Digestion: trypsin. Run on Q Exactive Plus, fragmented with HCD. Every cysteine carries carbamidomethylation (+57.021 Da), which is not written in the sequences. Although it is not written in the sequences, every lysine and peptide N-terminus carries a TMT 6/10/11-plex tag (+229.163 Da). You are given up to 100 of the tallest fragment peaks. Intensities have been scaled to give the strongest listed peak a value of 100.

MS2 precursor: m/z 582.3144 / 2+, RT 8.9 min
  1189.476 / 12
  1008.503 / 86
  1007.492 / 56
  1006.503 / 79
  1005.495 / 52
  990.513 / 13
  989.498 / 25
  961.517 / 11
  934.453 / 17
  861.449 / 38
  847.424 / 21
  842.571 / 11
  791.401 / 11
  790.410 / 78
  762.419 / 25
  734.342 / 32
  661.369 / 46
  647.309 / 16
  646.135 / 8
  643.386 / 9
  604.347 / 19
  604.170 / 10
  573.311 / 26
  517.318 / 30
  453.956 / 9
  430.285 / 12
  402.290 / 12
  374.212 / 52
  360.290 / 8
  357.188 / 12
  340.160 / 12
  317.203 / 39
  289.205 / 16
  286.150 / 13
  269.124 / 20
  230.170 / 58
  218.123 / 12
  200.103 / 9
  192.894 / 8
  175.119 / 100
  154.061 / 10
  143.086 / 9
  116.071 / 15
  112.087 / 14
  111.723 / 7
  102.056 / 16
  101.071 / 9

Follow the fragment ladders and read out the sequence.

The precursor ion at m/z 582.3144 carries charge 2+, so its neutral mass is 1162.614 Da.

y ladder, starting at 19.018 for water plus a proton, read from the C-terminus:
y1 175.119: +156.101 = R
y3 374.212: +199.093 = a gap (could be A + Q, in either order)
y 647.309: +273.097 = a gap (could be C(+57.02) + L/I, or S + W, in either order)
y 734.342: +87.033 = S
y 847.424: +113.082 = L/I
Between the last y ion and the whole peptide (MH+): 316.20 = S with the terminal +229.16

Beginning at a proton (1.007), read the b ions from the N-terminus:
b1 317.203: +316.196 = S with the terminal +229.16
b2 430.285: +113.082 = L/I
b3 517.318: +87.033 = S
b4 604.347: +87.029 = S
b5 661.369: +57.022 = G
b6 790.410: +129.041 = E
b7 861.449: +71.039 = A
b8 989.498: +128.049 = Q
From the end of the b ladder to the whole peptide (MH+, less water): 156.11 = R

Spectrum assigned to SLSSGEAQR (calc. 1162.615 Da). The mass differences alone cannot distinguish L from I.

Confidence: 99%
Assigned peaks: 175.119 y1; 374.212 y3; 647.309 y6; 734.342 y7; 847.424 y8; 317.203 b1; 430.285 b2; 517.318 b3; 604.347 b4; 661.369 b5; 790.410 b6; 861.449 b7; 989.498 b8; 286.150 y2-NH3; 357.188 y3-NH3; 289.205 a1; 402.290 a2; 762.419 a6; 961.517 a8; 573.311 p-H2O++; 200.103 int. AQ; 101.071 Q immonium; 102.056 E immonium; 112.087 R-NH3 immonium; 230.170 cleaved tag